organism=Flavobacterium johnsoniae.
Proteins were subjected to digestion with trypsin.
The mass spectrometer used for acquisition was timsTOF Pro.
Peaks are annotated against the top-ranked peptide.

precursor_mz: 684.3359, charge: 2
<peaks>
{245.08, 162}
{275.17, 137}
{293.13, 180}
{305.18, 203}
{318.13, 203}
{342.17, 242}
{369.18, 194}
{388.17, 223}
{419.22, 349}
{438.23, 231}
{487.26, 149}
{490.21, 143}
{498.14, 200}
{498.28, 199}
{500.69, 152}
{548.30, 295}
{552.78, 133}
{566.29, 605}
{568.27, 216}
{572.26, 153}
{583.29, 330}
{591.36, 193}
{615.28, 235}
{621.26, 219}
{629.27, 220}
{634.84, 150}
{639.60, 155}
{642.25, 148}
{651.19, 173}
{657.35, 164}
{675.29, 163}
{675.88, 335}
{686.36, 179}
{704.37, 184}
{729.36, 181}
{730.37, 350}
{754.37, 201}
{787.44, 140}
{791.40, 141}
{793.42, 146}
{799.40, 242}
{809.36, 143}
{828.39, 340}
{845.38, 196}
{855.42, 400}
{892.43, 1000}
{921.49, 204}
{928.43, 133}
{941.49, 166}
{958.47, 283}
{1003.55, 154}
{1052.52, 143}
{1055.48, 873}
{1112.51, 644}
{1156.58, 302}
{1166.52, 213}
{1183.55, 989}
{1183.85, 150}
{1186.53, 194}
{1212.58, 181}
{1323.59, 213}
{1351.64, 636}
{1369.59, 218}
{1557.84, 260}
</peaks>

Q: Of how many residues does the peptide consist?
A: Peptide length = 12 residues.

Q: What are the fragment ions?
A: y3 +SAK at 305.18 | y5 +FN at 566.29 | y6 +Y at 729.36 | y7 +Y at 892.43 | y8 +Y at 1055.48 | y9 +G at 1112.51 | y10 +A at 1183.55 | y10-NH3 at 1166.52

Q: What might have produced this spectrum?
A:
#1 AIAGYYYFNSAK [confident]

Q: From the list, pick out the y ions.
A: y3, y5, y6, y7, y8, y9 and y10.

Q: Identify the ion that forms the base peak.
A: The ion observed at m/z 892.43 is y7. It represents the last 7 residues (YYFNSAK), charge 1+.

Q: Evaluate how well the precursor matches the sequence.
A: Theoretical m/z = 684.3352, thus error = +1.1 ppm.